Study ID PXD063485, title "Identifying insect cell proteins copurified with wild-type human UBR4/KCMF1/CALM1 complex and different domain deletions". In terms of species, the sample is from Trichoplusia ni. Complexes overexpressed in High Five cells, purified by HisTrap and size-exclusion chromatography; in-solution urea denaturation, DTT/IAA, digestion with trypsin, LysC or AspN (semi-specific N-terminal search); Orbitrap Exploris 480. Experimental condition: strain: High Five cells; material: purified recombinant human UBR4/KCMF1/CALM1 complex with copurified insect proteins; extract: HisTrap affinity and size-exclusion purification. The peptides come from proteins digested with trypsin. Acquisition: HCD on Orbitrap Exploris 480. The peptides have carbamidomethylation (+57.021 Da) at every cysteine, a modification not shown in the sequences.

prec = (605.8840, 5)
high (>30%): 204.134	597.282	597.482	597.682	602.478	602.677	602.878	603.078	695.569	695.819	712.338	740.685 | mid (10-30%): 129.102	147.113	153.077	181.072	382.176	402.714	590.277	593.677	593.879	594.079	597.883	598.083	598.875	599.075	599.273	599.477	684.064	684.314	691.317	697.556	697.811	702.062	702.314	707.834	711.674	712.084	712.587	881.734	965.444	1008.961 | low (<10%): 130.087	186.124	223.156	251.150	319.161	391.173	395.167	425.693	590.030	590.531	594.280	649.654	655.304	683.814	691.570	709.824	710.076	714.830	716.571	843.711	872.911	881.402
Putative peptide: unknown
Neutral mass: 3024.384 Da